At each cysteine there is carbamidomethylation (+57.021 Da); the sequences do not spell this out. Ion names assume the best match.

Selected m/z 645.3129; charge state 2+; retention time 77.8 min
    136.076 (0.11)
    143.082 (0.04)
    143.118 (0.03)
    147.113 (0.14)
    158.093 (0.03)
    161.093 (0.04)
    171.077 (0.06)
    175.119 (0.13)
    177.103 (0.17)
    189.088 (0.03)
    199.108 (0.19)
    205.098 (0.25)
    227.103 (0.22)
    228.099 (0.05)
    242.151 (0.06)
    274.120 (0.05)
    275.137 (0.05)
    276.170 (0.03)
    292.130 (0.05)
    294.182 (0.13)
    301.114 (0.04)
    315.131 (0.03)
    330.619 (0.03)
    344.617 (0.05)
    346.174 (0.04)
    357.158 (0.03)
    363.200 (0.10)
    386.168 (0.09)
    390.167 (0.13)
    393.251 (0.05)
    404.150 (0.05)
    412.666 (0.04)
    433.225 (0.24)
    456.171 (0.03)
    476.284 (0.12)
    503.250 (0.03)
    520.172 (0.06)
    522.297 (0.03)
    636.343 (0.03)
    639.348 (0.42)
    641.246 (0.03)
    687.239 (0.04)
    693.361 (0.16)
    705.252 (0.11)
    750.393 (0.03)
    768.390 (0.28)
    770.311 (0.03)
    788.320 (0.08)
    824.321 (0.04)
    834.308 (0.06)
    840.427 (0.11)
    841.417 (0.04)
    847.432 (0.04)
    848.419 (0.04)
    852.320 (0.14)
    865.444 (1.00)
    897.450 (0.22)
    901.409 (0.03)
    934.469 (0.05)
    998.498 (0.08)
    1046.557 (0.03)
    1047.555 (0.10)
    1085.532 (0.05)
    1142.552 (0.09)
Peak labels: y1 +K (147.113) | y2 +F (294.182) | y3 +V (393.251) | y4 +E (522.297) | y5 +N (636.343) | y6 +G (693.361) | y7 +F (840.427) | y8 +G (897.450) | y9 +T (998.498) | y10 +S (1085.532) | y11 +G (1142.552) | b2 +FG (205.098) | b3 +S (292.130) | y2-H2O (276.170) | b3-H2O (274.120) | a2 (177.103) | GNE internal (301.114)
Peptide call: FGSTGFGNEVFK
Assignment confidence: 0.99
Modifications: none; Mass error: +1.9 ppm; Intensity explained: 26%; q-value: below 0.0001; Neutral mass: 1288.611 Da; Residues the ladder does not order: none

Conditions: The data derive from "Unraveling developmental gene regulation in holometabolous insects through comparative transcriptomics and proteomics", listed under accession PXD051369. The sample derives from Bombyx mori. Sample conditions: material: whole animal; time: pupa, day 3 post-pupation; stage: pupa. Cleaved with trypsin. The spectra come from Orbitrap Exploris 480, and fragmentation was by HCD.